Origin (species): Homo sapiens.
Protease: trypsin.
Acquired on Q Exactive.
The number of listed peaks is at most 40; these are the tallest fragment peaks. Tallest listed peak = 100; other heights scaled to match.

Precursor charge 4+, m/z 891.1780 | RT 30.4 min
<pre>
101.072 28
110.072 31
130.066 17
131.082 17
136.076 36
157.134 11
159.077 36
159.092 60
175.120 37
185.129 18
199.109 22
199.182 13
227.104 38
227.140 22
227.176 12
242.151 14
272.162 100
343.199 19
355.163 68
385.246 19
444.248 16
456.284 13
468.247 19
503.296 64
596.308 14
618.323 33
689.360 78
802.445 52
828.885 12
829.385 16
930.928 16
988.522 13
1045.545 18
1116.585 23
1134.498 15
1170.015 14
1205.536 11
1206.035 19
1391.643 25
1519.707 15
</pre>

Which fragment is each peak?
[(175.12, "y1 +R"), (503.30, "y4 +QTV"), (618.32, "y5 +D"), (689.36, "y6 +A"), (802.45, "y7 +L"), (988.52, "y8 +W"), (1045.55, "y9 +G"), (1116.59, "y10 +A"), (1391.64, "y12 +C[+57.0215]D"), (1519.71, "y13 +Q"), (828.89, "y14(2+) +H"), (930.93, "y16(2+) +GF"), (1134.50, "y19(2+) +YED"), (1170.02, "y20(2+) +A"), (1205.54, "y21(2+) +A"), (159.08, "b2 +SA"), (272.16, "b3 +I"), (385.25, "b4 +I"), (456.28, "b5 +A"), (131.08, "a2"), (157.13, "internal AI-CO"), (185.13, "internal AI"), (199.11, "internal TP"), (199.18, "internal II-CO"), (227.10, "internal PE"), (227.18, "internal II"), (242.15, "internal QL"), (355.16, "internal PEQ"), (468.25, "internal PEQL"), (596.31, "internal PEQLQ"), (101.07, "imm. Q"), (110.07, "imm. H"), (136.08, "imm. Y"), (159.09, "imm. W"), (829.39, "y14(2+) iso1"), (1206.04, "y21(2+) iso1")]

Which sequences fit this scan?
SAIIATPEQLQAAYEDGFHQC[+57.0215]DAGWLADQTVR
Assignment confidence: high, 99%

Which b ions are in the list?
b2, b3, b4 and b5.

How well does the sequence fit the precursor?
The m/z calculates to 891.1730, so the error is +5.6 ppm.